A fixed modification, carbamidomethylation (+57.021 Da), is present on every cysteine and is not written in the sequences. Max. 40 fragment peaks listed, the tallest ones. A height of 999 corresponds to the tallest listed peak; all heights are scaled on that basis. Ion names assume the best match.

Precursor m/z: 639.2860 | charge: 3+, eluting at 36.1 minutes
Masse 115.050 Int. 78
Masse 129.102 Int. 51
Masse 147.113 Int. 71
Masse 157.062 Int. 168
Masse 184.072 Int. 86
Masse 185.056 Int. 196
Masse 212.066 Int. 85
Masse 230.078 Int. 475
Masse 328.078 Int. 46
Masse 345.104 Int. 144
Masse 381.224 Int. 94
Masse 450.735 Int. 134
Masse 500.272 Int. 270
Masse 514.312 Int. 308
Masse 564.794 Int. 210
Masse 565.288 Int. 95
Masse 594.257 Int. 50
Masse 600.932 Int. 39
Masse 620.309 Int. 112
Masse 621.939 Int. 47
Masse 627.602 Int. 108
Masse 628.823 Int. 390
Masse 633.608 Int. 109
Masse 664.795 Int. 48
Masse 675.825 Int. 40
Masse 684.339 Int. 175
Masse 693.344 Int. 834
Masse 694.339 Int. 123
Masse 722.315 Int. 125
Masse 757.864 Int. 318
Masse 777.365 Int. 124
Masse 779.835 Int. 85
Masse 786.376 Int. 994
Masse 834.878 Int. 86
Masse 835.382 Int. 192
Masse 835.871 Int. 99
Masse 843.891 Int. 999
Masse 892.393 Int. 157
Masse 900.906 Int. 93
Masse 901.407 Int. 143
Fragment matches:
mz,ion
147.113,y1
514.312,y4
450.735,y7^2+
500.272,y8^2+
564.794,y9^2+
628.823,y10^2+
693.344,y11^2+
757.864,y12^2+
786.376,y13^2+
843.891,y14^2+
901.407,y15^2+
230.078,b2
345.104,b3
129.102,y1-H2O
620.309,y10-NH3^2+
684.339,y11-H2O^2+
777.365,y13-H2O^2+
834.878,y14-H2O^2+
835.382,y14-NH3^2+
892.393,y15-H2O^2+
212.066,b2-H2O
328.078,b3-NH3
633.608,precursor-NH3^3+
Proposed peptide: NN(deam)DGEEQEVRDDNRPK, tentative / N(deam)NDGEEQEVRDDNRPK, tentative
The peaks do not settle the modification site.
Protein: Golgi integral membrane protein 4 (GOLIM4, O00461)
Observed mass: 1914.836 Da

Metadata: In terms of species, the sample is from Homo sapiens. The sample was digested using trypsin. Fragmentation type: HCD.